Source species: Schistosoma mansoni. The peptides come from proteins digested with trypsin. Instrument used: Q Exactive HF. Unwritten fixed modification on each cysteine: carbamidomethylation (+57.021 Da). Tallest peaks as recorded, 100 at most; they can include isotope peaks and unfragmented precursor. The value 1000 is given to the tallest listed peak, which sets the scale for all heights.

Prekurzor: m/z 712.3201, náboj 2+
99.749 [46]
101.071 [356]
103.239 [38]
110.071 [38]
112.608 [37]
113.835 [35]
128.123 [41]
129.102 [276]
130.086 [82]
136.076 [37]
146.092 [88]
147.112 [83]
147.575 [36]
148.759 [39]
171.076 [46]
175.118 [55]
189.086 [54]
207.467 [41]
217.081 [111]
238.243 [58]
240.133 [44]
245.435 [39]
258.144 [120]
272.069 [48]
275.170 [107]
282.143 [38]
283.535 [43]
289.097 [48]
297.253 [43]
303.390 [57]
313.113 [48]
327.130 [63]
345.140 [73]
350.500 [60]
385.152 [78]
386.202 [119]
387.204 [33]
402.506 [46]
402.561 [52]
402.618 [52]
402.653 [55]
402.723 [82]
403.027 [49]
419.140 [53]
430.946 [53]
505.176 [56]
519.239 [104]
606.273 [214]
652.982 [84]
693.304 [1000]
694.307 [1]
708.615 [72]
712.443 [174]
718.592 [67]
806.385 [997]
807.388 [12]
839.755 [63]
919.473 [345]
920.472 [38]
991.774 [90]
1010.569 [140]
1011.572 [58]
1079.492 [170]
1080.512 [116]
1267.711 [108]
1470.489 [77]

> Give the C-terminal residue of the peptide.
Lysine, written K.

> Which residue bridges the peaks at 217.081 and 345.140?
A residue mass of 128.059, that of glutamine (Q), matches the observed gap of 128.059.

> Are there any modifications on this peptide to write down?
No, none.

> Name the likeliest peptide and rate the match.
  TDQCLLSSDEQK (prob. 99%)

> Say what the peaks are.
101.071 [imm. Q] | 129.102 [y1-H2O] | 130.086 [y1-NH3] | 147.112 [y1] | 189.086 [a2] | 217.081 [b2] | 258.144 [y2-NH3] | 275.170 [y2] | 289.097 [int. QC] | 327.130 [b3-H2O] | 345.140 [b3] | 386.202 [y3-H2O] | 387.204 [int. CLL] | 419.140 [int. SSDE] | 505.176 [b4] | 519.239 [y4] | 606.273 [y5] | 693.304 [y6] | 694.307 [y6 isotope] | 806.385 [y7] | 807.388 [y7 isotope] | 919.473 [y8] | 920.472 [y8 isotope] | 1079.492 [y9]

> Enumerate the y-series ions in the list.
y1, y2, y4, y5, y6, y7, y8 and y9.

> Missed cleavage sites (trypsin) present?
No missed cleavages.

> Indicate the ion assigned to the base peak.
m/z: 693.304 | Ion: y6 | Description: the last 6 residues (SSDEQK), charge 1+

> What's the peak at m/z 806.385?
That peak, m/z 806.385, is y7: the last 7 residues (LSSDEQK), charge 1+.